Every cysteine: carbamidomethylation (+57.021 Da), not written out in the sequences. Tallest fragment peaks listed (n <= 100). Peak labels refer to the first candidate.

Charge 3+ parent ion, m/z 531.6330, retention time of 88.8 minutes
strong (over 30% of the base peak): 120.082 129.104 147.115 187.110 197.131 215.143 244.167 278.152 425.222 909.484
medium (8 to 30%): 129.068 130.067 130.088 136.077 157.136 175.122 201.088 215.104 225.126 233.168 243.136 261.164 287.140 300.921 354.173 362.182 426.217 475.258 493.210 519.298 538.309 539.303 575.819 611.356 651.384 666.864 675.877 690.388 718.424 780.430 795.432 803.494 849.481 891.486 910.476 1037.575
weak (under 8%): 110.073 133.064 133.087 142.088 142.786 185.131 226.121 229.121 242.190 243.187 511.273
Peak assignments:
m/z 147.115: y1
m/z 278.152: y2
m/z 425.222: y3
m/z 538.309: y4
m/z 651.384: y5
m/z 780.430: y6
m/z 909.484: y7
m/z 1037.575: y8
m/z 519.298: y8++
m/z 611.356: y10++
m/z 675.877: y11++
m/z 243.136: b2
m/z 129.104: y1-H2O
m/z 130.088: y1-NH3
m/z 891.486: y7-H2O
m/z 666.864: y11-H2O++
m/z 225.126: b2-H2O
m/z 354.173: b3-H2O
m/z 795.432: b7-H2O
m/z 575.819: b10-H2O++
m/z 215.143: a2
m/z 120.082: immonium F
Suggested sequence: EIEALKEELLFMK
Match probability: 0.99
Not ruled out: -
Modifications: none
Molecular formula: C73H121N15O22S
Mass error: +15.1 ppm
Share of listed intensity explained: 51%
Bonds covered: 10 of 12
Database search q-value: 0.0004
Protein match: Keratin, type I cytoskeletal 18 (KRT18, P05783)
Organism: Homo sapiens
Observed mass: 1591.877 Da
Cleavage: one end was not made by the enzyme

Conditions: The sample originates from Homo sapiens. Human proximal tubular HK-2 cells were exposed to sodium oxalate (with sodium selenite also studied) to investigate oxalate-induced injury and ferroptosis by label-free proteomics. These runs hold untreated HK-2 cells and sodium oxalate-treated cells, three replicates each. The sample: strain: HK-2; material: cells; treatment: sodium oxalate. Proteins were cut into peptides with trypsin. Measured on Q Exactive (HCD).